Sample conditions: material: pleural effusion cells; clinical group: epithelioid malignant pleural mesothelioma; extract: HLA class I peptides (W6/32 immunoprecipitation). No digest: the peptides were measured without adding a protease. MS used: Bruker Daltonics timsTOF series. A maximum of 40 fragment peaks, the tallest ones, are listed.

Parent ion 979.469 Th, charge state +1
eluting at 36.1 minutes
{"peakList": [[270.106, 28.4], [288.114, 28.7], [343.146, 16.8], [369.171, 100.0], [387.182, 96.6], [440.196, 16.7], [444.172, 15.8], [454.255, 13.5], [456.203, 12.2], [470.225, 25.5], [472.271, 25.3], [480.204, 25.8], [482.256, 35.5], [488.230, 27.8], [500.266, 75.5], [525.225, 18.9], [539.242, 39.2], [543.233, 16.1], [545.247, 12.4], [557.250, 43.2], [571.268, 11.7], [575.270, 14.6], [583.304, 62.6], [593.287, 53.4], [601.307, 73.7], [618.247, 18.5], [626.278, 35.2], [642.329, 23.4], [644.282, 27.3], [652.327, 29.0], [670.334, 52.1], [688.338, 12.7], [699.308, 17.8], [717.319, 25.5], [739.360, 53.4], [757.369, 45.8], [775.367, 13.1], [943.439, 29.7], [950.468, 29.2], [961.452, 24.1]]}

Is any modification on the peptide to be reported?
No modifications to list.

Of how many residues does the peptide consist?
Residue count: 9.

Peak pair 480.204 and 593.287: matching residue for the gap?
Spacing 113.083 -> leucine or isoleucine (L/I), residue mass 113.084.

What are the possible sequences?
{"DATVITSSW": "near certain"}

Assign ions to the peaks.
288.114 = b3, 369.171 = b4-H2O, 387.182 = b4, 472.271 = a5, 480.204 = y4, 482.256 = b5-H2O, 500.266 = b5, 575.270 = y5-H2O, 583.304 = b6-H2O, 593.287 = y5, 601.307 = b6, 670.334 = b7-H2O, 688.338 = b7, 757.369 = b8-H2O, 775.367 = b8, 961.452 = precursor-H2O

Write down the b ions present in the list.
b3, b4, b5, b6, b7 and b8.

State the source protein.
Protein FAN (NSMAF, Q92636), residues 684 to 692.

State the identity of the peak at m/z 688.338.
Identity of m/z 688.338: b7 - the first 7 residues (DATVITS), charge 1+.